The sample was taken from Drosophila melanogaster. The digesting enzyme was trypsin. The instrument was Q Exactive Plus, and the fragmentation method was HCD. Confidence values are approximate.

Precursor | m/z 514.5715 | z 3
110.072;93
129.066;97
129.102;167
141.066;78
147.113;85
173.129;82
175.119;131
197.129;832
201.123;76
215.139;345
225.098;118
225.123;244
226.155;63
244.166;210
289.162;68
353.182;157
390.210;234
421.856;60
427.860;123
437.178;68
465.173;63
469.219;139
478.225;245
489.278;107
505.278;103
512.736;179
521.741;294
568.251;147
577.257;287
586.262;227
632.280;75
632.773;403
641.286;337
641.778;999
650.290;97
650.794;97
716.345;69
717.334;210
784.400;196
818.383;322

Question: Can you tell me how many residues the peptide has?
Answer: Peptide length = 12 residues.

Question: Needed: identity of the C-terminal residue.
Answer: Arginine [R].

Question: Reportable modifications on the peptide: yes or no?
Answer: Yes, this peptide has N-ethylmaleimide on C8.

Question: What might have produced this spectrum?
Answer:
* ELQESHTC(nem)VTNR (confident)

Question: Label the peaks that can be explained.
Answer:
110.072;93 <imm H>
129.066;97 <unknown>
129.102;167 <unknown>
141.066;78 <unknown>
147.113;85 <unknown>
173.129;82 <internal VT-CO>
175.119;131 <y1+>
197.129;832 <unknown>
201.123;76 <internal VT>
215.139;345 <a2+>
225.098;118 <internal SH>
225.123;244 <b2-H2O+>
226.155;63 <unknown>
244.166;210 <unknown>
289.162;68 <y2+>
353.182;157 <b3-H2O+>
390.210;234 <y3+>
421.856;60 <unknown>
427.860;123 <unknown>
437.178;68 <unknown>
465.173;63 <unknown>
469.219;139 <y7-H2O++>
478.225;245 <y7++>
489.278;107 <y4+>
505.278;103 <unknown>
512.736;179 <y8-H2O++>
521.741;294 <y8++>
568.251;147 <unknown>
577.257;287 <y9-H2O++>
586.262;227 <y9++>
632.280;75 <unknown>
632.773;403 <unknown>
641.286;337 <y10-H2O++>
641.778;999 <y10-NH3++>
650.290;97 <y10++>
650.794;97 <y10++ M+1>
716.345;69 <unknown>
717.334;210 <y5+>
784.400;196 <unknown>
818.383;322 <y6+>